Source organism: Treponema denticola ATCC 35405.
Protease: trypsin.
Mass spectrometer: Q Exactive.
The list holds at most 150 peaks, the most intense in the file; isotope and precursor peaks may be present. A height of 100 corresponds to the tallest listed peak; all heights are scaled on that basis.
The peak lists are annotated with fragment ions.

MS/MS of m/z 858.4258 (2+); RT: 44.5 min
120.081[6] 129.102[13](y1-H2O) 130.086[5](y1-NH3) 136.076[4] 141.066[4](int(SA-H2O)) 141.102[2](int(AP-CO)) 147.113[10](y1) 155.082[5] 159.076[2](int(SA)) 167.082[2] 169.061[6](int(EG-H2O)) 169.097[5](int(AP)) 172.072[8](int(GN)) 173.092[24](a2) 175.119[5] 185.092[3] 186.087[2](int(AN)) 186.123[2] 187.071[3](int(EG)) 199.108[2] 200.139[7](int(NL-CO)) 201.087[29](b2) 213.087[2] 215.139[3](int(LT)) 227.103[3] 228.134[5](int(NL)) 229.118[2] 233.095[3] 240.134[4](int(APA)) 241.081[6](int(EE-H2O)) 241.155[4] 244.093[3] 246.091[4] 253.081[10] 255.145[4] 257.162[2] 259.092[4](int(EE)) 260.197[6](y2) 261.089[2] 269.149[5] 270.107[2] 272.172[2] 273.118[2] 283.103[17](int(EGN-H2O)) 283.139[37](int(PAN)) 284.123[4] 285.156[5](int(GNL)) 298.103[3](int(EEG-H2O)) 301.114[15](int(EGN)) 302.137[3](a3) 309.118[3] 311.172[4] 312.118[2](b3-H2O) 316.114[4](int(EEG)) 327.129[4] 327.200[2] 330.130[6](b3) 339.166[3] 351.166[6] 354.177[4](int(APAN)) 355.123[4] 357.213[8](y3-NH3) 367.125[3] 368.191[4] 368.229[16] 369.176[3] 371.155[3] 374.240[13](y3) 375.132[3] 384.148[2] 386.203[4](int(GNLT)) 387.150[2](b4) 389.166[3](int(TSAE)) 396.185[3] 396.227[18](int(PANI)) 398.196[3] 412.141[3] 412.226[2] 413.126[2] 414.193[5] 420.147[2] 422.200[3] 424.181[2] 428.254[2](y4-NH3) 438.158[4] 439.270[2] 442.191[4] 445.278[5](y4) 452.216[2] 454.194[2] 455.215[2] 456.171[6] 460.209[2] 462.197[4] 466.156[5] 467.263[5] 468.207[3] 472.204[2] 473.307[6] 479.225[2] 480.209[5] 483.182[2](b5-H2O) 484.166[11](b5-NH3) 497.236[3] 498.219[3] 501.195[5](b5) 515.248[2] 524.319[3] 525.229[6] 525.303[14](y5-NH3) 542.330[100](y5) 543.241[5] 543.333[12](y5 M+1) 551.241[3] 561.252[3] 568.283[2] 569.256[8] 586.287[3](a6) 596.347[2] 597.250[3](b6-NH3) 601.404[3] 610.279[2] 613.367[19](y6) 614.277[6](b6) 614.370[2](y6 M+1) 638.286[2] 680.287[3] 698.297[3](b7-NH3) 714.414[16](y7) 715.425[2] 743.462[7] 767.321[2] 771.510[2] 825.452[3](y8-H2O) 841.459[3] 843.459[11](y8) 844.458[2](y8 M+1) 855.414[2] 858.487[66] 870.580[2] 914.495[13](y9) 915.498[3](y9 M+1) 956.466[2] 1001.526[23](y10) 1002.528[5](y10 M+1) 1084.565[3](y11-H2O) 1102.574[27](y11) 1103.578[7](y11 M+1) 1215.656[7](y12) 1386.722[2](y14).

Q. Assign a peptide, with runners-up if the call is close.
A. AEEGNLTSAETAPANIK
Estimated probability: 0.99